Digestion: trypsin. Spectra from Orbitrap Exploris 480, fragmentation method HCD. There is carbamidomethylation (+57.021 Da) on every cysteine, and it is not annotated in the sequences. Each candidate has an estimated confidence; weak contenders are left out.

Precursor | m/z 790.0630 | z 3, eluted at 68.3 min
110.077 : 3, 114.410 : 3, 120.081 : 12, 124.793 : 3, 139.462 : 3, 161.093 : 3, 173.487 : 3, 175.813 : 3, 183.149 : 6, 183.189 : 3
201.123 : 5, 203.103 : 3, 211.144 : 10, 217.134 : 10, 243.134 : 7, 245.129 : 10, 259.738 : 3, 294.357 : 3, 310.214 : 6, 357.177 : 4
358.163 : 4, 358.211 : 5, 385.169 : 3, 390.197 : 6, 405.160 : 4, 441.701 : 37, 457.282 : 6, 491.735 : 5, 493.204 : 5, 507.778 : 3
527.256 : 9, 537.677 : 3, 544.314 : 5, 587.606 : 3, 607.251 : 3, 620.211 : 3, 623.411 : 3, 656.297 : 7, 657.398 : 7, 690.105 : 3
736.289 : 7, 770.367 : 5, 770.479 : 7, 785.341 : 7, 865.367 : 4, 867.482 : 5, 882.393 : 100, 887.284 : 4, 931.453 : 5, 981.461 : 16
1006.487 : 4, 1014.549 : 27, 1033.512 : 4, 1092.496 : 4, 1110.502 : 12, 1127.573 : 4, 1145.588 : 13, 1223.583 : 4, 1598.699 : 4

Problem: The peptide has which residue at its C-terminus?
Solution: K = lysine.

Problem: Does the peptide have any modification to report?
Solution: Nope.

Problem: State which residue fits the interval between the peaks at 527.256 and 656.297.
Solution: The spacing of 129.041 matches glutamate (E), whose residue mass is 129.043.

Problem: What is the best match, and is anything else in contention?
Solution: FPIVSILEDMLEVPEEHNEK (high, 98%)

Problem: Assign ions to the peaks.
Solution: [(120.08, "immonium F"), (183.15, "PI-CO internal"), (201.12, "SI internal"), (211.14, "PI internal"), (217.13, "a2"), (243.13, "LE internal"), (245.13, "b2"), (310.21, "PIV internal"), (358.21, "b3"), (390.20, "y3"), (441.70, "y7++"), (457.28, "b4"), (493.20, "PEEH internal"), (527.26, "y4"), (544.31, "b5"), (623.41, "PIVSIL internal"), (656.30, "y5"), (657.40, "b6"), (736.29, "PEEHNE internal"), (770.48, "b7"), (785.34, "y6"), (865.37, "y7-NH3"), (882.39, "y7"), (981.46, "y8"), (1014.55, "b9"), (1092.50, "y9-H2O"), (1110.50, "y9"), (1127.57, "b10-H2O"), (1145.59, "b10"), (1223.58, "y10"), (1598.70, "y13")]